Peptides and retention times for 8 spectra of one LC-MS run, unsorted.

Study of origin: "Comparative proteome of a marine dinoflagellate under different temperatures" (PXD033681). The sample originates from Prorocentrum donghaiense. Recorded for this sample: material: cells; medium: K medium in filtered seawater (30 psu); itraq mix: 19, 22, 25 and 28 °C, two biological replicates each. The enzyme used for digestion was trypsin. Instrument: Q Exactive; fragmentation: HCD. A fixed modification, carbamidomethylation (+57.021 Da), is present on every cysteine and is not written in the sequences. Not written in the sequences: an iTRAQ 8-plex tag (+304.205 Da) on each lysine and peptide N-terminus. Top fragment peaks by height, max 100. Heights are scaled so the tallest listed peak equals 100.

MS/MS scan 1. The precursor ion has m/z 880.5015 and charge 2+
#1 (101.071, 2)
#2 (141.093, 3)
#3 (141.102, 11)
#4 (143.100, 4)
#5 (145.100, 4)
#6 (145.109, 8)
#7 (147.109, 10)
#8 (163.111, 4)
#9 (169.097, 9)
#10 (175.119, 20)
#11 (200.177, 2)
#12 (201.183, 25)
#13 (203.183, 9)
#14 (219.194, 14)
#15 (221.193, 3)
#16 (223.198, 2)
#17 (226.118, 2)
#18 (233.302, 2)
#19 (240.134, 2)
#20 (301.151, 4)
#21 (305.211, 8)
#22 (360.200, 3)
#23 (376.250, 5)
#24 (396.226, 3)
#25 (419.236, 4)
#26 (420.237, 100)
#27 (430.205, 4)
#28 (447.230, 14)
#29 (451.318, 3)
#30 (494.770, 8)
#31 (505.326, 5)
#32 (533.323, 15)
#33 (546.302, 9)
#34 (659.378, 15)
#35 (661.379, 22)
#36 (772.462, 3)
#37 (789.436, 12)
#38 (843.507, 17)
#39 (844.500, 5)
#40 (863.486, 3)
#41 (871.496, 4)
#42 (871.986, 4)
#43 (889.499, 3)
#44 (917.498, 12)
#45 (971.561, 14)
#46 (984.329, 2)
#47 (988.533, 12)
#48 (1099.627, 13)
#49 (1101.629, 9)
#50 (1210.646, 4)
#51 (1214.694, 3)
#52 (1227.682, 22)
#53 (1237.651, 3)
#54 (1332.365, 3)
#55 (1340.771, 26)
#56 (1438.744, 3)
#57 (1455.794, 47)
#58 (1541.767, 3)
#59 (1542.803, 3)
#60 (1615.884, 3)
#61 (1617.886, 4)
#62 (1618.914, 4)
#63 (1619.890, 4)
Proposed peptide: DIQQQAIIVSGQR
Confidence: high, 99%
Marked peaks: 175.119 [y1] | 360.200 [y3] | 447.230 [y4] | 546.302 [y5] | 659.378 [y6] | 772.462 [y7] | 843.507 [y8] | 971.561 [y9] | 1099.627 [y10] | 1227.682 [y11] | 1340.771 [y12] | 420.237 [b1] | 533.323 [b2] | 661.379 [b3] | 789.436 [b4] | 917.498 [b5] | 988.533 [b6] | 1101.629 [b7] | 1214.694 [b8] | 430.205 [y4-NH3] | 1210.646 [y11-NH3] | 505.326 [a2] | 889.499 [a5] | 871.496 [prec-H2O^2] | 871.986 [prec-NH3^2] | 101.071 [Q immonium] | 305.211 [whole tag]
Eluted at 27.3 min

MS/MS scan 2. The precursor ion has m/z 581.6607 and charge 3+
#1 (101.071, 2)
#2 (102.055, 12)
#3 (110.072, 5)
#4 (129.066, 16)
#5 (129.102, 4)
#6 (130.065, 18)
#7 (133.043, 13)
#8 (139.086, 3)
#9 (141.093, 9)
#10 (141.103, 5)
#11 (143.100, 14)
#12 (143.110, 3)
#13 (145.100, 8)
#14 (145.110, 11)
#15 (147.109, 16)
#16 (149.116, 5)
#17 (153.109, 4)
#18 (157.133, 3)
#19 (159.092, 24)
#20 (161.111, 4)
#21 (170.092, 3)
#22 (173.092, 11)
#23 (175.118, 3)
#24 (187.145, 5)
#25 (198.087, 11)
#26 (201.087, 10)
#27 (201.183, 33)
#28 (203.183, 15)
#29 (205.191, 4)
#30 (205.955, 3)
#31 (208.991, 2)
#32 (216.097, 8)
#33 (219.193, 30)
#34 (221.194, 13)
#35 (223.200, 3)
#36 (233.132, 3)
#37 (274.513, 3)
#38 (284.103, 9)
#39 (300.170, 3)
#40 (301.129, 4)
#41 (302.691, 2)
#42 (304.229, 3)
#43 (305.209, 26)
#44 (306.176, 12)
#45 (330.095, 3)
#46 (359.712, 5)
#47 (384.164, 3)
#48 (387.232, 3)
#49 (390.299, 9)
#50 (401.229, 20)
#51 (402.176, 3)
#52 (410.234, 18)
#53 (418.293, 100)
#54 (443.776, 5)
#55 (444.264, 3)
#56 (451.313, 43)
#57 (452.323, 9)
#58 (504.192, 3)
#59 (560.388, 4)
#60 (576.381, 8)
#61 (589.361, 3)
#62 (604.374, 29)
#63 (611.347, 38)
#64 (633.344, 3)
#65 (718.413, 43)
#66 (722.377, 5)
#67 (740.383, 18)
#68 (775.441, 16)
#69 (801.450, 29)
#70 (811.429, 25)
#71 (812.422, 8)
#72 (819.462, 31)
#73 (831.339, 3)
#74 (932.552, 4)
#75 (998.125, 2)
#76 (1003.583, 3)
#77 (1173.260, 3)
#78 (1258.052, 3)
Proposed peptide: LWNTLAECK
Confidence: high, 99%
Marked peaks: 451.313 [y1] | 611.347 [y2] | 306.176 [y2^2] | 740.383 [y3] | 811.429 [y4] | 418.293 [b1] | 604.374 [b2] | 718.413 [b3] | 819.462 [b4] | 932.552 [b5] | 1003.583 [b6] | 722.377 [y3-H2O] | 801.450 [b4-H2O] | 390.299 [a1] | 576.381 [a2] | 173.092 [int(AE-CO)] | 198.087 [int(NT-H2O)] | 201.087 [int(AE)] | 216.097 [int(NT)] | 301.129 [int(WN)] | 384.164 [int(WNT-H2O)] | 402.176 [int(WNT)] | 102.055 [E immonium] | 133.043 [C(cam) immonium] | 159.092 [W immonium] | 305.209 [whole tag]
Eluted at 50.9 min

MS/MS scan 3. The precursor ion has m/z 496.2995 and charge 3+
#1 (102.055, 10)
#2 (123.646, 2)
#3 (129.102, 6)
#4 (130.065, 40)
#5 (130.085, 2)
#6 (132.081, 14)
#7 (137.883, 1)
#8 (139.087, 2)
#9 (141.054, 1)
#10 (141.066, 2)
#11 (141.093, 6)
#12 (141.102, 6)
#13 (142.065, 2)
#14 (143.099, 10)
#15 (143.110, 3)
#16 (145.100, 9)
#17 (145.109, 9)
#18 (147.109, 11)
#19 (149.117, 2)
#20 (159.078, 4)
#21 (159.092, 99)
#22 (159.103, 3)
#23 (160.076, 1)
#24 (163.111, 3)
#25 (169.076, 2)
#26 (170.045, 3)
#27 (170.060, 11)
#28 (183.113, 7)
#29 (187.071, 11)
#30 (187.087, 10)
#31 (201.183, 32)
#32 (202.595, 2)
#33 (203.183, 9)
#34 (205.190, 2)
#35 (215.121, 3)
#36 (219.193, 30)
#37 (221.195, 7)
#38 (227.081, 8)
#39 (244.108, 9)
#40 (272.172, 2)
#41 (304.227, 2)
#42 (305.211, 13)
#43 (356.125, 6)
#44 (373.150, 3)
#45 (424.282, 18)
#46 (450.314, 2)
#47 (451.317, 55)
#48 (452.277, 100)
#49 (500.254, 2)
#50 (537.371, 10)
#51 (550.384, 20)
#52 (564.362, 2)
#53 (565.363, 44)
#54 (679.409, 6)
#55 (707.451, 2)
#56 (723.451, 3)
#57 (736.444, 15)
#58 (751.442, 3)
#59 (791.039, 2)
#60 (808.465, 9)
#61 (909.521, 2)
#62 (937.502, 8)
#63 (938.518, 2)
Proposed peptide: FIWGEVK
Confidence: high, 98%
Marked peaks: 451.317 [y1] | 550.384 [y2] | 736.444 [y4] | 452.277 [b1] | 565.363 [b2] | 751.442 [b3] | 808.465 [b4] | 937.502 [b5] | 424.282 [a1] | 537.371 [a2] | 723.451 [a3] | 187.071 [int(GE)] | 244.108 [int(WG)] | 373.150 [int(WGE)] | 102.055 [E immonium] | 159.092 [W immonium] | 305.211 [whole tag]
Eluted at 49.4 min

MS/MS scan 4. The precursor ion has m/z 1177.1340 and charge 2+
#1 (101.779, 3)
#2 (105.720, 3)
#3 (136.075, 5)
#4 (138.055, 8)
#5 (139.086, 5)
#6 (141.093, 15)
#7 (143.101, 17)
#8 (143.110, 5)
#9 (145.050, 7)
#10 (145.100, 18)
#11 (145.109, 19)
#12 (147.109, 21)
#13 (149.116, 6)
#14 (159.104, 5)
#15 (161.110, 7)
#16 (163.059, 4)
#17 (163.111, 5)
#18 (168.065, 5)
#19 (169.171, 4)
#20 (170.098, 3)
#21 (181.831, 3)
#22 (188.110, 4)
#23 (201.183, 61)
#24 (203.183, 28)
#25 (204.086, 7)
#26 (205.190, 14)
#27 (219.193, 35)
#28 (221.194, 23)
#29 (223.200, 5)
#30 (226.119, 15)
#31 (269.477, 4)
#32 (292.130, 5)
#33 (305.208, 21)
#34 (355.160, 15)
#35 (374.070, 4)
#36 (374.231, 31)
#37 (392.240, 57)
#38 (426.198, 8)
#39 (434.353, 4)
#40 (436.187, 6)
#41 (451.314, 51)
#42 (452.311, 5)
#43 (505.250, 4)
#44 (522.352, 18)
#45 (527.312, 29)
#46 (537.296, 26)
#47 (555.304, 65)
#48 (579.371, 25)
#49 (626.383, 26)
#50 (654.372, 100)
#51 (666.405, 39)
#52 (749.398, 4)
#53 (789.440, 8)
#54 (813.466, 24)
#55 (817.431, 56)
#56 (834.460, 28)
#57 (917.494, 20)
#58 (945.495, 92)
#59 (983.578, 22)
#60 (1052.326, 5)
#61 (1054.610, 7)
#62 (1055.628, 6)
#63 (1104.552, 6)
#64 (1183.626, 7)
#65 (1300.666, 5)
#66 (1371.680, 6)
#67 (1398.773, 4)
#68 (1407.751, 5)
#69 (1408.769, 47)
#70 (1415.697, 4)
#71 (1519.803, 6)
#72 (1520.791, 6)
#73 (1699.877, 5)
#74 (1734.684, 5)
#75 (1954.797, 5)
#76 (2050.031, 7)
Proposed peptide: SYVYQPQEAGLFSGAK
Confidence: high, 99%
Marked peaks: 451.314 [y1] | 522.352 [y2] | 579.371 [y3] | 666.405 [y4] | 813.466 [y5] | 983.578 [y7] | 1054.610 [y8] | 1408.769 [y11] | 1699.877 [y13] | 392.240 [b1] | 555.304 [b2] | 654.372 [b3] | 817.431 [b4] | 945.495 [b5] | 1519.803 [y12-NH3] | 537.296 [b2-H2O] | 527.312 [a2] | 626.383 [a3] | 789.440 [a4] | 917.494 [a5] | 226.119 [int(QP)] | 355.160 [int(PQE)] | 426.198 [int(YVY)] | 136.075 [Y immonium] | 305.208 [whole tag]
Eluted at 44.2 min

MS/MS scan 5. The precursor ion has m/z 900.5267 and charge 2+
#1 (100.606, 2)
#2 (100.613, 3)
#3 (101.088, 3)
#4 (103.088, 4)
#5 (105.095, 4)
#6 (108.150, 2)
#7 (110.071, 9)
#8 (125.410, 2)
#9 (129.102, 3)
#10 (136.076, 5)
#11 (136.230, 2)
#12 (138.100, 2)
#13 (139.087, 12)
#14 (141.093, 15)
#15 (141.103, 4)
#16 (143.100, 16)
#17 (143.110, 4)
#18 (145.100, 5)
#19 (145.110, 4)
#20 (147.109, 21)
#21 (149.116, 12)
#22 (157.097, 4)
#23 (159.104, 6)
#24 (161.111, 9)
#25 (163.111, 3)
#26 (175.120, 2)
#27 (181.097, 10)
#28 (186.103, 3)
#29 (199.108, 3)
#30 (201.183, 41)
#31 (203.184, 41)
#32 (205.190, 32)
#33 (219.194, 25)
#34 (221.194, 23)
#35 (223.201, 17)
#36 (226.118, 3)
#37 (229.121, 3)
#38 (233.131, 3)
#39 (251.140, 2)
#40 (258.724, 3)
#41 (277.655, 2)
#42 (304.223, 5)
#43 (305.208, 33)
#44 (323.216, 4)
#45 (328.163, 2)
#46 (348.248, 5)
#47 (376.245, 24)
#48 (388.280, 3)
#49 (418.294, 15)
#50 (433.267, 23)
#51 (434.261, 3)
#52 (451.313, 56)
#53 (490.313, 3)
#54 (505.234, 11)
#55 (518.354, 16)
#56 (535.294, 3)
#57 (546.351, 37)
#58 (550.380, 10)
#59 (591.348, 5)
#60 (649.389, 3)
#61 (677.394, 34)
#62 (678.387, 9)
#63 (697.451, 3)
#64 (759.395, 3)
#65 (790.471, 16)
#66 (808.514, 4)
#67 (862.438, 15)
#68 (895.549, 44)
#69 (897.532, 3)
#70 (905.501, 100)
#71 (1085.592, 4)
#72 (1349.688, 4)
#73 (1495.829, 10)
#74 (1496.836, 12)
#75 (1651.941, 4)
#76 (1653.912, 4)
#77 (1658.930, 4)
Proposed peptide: AGIMLDPTFVK
Confidence: high, 99%
Marked peaks: 451.313 [y1] | 550.380 [y2] | 697.451 [y3] | 895.549 [y5] | 376.245 [b1] | 433.267 [b2] | 546.351 [b3] | 677.394 [b4] | 790.471 [b5] | 905.501 [b6] | 1085.592 [b8-H2O] | 348.248 [a1] | 518.354 [a3] | 305.208 [whole tag]
Eluted at 49.1 min

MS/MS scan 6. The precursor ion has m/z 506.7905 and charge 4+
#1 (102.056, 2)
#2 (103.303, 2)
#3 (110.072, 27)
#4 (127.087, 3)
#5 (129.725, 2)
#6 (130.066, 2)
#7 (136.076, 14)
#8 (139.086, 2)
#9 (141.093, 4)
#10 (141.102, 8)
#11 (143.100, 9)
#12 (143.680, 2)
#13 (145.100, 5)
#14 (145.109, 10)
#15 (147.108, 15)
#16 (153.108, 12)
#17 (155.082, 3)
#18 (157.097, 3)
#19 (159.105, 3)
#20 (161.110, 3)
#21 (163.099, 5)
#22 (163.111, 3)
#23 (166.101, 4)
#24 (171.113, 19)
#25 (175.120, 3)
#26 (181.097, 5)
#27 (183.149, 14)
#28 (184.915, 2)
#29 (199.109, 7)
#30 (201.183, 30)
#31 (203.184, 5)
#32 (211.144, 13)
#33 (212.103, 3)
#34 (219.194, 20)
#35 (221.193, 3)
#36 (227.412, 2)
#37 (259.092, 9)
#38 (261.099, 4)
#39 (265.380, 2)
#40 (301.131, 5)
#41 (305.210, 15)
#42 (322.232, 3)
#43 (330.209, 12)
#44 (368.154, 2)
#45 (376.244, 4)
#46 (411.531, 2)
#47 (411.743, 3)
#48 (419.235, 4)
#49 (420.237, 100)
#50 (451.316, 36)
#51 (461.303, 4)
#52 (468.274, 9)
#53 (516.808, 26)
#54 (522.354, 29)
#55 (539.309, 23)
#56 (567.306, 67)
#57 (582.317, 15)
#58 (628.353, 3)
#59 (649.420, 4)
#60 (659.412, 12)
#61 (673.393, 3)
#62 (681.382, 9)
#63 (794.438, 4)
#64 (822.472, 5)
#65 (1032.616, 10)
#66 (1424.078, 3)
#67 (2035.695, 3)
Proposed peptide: DFIGGPTPLYHAK
Confidence: high, 99%
Marked peaks: 451.316 [y1] | 522.354 [y2] | 659.412 [y3] | 330.209 [y3^2] | 822.472 [y4] | 411.743 [y4^2] | 1032.616 [y6] | 516.808 [y6^2] | 420.237 [b1] | 567.306 [b2] | 794.438 [b5] | 539.309 [a2] | 127.087 [int(GP-CO)] | 155.082 [int(GP)] | 171.113 [int(IG)] | 181.097 [int(PT-H2O)] | 183.149 [int(PL-CO)] | 199.109 [int(PT)] | 211.144 [int(PL)] | 212.103 [int(GGP)] | 110.072 [H immonium] | 136.076 [Y immonium] | 305.210 [whole tag]
Eluted at 36.2 min

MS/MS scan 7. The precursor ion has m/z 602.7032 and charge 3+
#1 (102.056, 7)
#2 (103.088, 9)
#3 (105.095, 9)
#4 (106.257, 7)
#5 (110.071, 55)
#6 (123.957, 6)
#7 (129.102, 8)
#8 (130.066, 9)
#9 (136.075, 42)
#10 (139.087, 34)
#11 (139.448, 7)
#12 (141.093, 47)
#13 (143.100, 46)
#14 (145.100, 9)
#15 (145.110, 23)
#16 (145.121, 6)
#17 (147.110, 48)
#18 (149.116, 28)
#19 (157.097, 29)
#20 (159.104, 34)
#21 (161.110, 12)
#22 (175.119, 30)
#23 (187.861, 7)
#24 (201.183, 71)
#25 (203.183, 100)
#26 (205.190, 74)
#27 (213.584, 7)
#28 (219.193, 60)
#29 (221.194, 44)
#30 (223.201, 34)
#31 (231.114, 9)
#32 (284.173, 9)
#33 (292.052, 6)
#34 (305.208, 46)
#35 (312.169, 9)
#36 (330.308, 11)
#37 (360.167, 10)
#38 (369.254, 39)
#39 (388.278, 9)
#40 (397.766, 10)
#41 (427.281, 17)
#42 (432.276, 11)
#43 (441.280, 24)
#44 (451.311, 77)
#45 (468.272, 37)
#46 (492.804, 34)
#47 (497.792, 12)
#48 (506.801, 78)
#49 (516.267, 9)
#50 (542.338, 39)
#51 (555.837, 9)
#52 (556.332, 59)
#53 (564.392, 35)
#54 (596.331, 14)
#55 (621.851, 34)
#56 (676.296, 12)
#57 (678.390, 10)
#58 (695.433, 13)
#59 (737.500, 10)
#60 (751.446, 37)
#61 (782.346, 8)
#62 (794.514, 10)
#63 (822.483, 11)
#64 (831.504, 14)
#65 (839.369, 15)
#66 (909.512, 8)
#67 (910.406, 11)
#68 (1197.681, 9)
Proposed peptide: KGSMVMIK
Confidence: fairly high, 90%
Marked peaks: 451.311 [y1] | 564.392 [y2] | 695.433 [y3] | 737.500 [b1] | 369.254 [b1^2] | 794.514 [b2] | 397.766 [b2^2] | 441.280 [b3^2] | 506.801 [b4^2] | 556.332 [b5^2] | 621.851 [b6^2] | 678.390 [b7^2] | 432.276 [b3-H2O^2] | 497.792 [b4-H2O^2] | 305.208 [whole tag]
Eluted at 23.3 min

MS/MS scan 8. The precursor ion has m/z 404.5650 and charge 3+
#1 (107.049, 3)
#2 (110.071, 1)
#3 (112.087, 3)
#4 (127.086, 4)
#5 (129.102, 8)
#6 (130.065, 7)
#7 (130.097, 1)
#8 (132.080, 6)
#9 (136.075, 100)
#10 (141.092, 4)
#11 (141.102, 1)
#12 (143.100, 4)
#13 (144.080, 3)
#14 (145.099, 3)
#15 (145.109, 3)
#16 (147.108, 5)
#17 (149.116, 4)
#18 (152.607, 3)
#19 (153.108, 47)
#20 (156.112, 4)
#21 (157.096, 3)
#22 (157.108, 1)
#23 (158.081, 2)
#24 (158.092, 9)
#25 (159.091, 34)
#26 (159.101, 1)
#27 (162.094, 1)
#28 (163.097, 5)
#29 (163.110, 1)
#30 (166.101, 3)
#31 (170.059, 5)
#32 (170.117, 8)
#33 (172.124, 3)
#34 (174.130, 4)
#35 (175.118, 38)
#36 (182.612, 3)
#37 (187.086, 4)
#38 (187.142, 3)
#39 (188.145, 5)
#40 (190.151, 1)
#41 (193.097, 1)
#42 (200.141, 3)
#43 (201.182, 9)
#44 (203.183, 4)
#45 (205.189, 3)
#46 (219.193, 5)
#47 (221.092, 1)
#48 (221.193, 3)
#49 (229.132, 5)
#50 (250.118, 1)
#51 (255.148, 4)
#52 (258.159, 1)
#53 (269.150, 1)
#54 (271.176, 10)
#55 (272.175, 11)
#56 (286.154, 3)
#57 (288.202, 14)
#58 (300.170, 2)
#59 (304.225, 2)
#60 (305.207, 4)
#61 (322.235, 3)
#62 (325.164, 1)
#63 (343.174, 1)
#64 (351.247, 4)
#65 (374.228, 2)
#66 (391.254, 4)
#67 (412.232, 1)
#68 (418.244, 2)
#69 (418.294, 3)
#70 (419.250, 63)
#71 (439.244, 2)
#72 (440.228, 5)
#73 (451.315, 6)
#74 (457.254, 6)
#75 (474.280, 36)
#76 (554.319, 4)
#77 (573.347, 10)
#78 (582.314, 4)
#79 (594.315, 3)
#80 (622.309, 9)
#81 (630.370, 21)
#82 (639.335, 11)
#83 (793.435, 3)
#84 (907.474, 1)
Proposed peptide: NYGVWLR
Confidence: high, 99%
Marked peaks: 175.118 [y1] | 288.202 [y2] | 474.280 [y3] | 573.347 [y4] | 630.370 [y5] | 793.435 [y6] | 419.250 [b1] | 582.314 [b2] | 639.335 [b3] | 157.108 [y1-H2O] | 158.092 [y1-NH3] | 271.176 [y2-NH3] | 457.254 [y3-NH3] | 229.132 [y3-NH3^2] | 622.309 [b3-NH3] | 391.254 [a1] | 554.319 [a2] | 129.102 [int(GV-CO)] | 157.096 [int(GV)] | 193.097 [int(YG-CO)] | 221.092 [int(YG)] | 258.159 [int(VW-CO)] | 272.175 [int(WL-CO)] | 286.154 [int(VW)] | 300.170 [int(WL)] | 343.174 [int(GVW)] | 112.087 [R-NH3 immonium] | 136.075 [Y immonium] | 159.091 [W immonium]
Eluted at 38.0 min